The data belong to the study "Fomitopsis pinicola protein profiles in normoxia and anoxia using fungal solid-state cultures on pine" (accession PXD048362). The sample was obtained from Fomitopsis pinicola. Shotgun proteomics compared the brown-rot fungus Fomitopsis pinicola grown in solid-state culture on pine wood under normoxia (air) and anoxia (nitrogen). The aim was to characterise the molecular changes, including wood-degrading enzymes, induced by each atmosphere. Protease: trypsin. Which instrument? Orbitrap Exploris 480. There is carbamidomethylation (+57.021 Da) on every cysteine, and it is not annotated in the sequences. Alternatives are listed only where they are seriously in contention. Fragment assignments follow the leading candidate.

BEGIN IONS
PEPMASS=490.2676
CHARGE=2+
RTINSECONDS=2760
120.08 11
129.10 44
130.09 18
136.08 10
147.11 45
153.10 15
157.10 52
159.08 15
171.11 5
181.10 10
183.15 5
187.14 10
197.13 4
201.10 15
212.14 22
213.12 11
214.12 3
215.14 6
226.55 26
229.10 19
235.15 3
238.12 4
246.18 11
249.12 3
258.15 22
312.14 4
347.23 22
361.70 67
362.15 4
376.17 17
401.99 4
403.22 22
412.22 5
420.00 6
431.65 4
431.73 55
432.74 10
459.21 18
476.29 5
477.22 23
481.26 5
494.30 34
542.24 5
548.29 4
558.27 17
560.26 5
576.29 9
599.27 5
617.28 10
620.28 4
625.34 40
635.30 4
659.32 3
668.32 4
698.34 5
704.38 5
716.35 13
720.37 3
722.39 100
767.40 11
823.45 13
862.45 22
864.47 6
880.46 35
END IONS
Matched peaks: 147.11 (y1 +K); 246.18 (y2 +V); 347.23 (y3 +T); 494.30 (y4 +F); 625.34 (y5 +M); 722.39 (y6 +P); 361.70 (y6^2); 823.45 (y7 +T); 412.22 (y7^2); 880.46 (y8 +G); 157.10 (b2 +VG); 258.15 (b3 +T); 130.09 (y1-17); 476.29 (y4-18); 704.38 (y6-18); 403.22 (y7-18^2); 862.45 (y8-18); 431.73 (y8-18^2); 129.10 (a2); 481.26 (parent-18^2); 159.08 (internal GT); 201.10 (internal PM-28); 229.10 (internal PM); 249.12 (internal FT); 376.17 (internal PMF); 477.22 (internal TPMF); 576.29 (internal PMFTV); 120.08 (imm F)
Best candidate: VGTPMFTVK
Match probability: 0.99
Formula: C45H74N10O12S
Monoisotopic mass: 978.5208 Da
Error: -0.2 ppm
Matched intensity: 72%
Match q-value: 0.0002
Order not shown by the fragments: none